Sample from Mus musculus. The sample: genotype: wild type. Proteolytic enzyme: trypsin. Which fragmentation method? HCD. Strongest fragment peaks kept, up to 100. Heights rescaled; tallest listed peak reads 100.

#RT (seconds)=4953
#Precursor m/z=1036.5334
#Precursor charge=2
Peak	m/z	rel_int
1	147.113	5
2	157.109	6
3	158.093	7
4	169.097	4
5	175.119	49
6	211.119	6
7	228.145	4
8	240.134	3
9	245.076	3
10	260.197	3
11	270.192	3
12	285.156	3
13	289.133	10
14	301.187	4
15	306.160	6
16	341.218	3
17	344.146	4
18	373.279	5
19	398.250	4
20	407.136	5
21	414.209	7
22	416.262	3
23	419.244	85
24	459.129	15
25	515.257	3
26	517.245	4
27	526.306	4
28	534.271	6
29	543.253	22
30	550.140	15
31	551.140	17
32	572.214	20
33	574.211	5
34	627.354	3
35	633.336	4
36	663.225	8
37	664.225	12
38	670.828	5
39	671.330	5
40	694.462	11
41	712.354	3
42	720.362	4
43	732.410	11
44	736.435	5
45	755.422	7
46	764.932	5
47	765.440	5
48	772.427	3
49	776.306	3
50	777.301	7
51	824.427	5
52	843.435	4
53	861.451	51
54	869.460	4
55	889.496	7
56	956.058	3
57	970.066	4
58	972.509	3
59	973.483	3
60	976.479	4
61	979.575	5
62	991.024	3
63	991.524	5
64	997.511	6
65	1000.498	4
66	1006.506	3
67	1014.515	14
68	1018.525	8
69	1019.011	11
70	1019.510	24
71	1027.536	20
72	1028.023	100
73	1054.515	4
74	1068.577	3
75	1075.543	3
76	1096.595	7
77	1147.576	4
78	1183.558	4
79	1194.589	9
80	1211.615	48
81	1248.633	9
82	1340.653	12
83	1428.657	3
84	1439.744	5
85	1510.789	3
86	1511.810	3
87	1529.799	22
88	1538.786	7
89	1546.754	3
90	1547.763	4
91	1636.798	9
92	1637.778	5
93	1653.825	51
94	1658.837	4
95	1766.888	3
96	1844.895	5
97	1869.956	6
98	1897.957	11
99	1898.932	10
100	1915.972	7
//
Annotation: y1 175.119, y2 306.160, y3 419.244, y4 534.271, y5 633.336, y6 732.410, y7 861.451, y8 976.479, y9 1075.543, y13 1546.754, y16 1915.972, b2 270.192, b3 398.250, b4 526.306, b5 627.354, b6 755.422, b7 869.460, b8 997.511, b9 1096.595, b10 1211.615, b11 1340.653, b11++ 670.828, b12 1439.744, b12++ 720.362, b13 1538.786, b14 1653.825, b15 1766.888, b16 1897.957, y1-H2O 157.109, y1-NH3 158.093, y2-NH3 289.133, y4-NH3 517.245, y7-H2O 843.435, y12-NH3 1428.657, y16-NH3 1898.932, b10-NH3 1194.589, b14-NH3 1636.798, a13 1510.789, a16 1869.956, p-H2O++ 1027.536, p-NH3++ 1028.023, int(DE) 245.076, int(VDE) 344.146, b11++ isotope 671.330, y13 isotope 1547.763
Proposed peptide: RLQQTQNQVDEVVDIMR
How sure: very high
Other possibilities: n/a
Modified residues: none | Elemental formula: C85H146N28O30S | Precursor mass error: +2.0 ppm | Matched intensity: 62% | Bond coverage: 16 of 16 | Protein: Vesicle-associated membrane protein 3 (Vamp3, P63024) | Species: Mus musculus | Measured neutral mass: 2071.052 Da